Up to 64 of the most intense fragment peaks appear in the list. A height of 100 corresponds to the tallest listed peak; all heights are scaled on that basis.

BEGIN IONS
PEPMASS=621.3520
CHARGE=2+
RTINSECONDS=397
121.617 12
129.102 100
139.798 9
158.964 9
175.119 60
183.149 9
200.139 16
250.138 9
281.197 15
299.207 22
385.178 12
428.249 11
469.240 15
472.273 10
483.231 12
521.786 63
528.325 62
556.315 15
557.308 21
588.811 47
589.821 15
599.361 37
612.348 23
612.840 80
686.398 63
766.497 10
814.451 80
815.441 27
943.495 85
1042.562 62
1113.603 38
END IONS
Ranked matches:
#1 KAVEQSAPQKR (99%)
Modifications: none
Chemical formula: C52H92N18O17
Theoretical neutral mass: 1240.6888 Da
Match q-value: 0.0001
Ions assigned: y8 943.495, y7 814.451, parent-17^2 612.840, y9^2 521.786, y6 686.398, y4 528.325, y9 1042.562, y1 175.119, y10 1113.603, y5 599.361, parent-18^2 612.348, b3 299.207, y10^2 557.308, b2 200.139, b3-18 281.197, b5 556.315, b4 428.249

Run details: Cleaved with trypsin.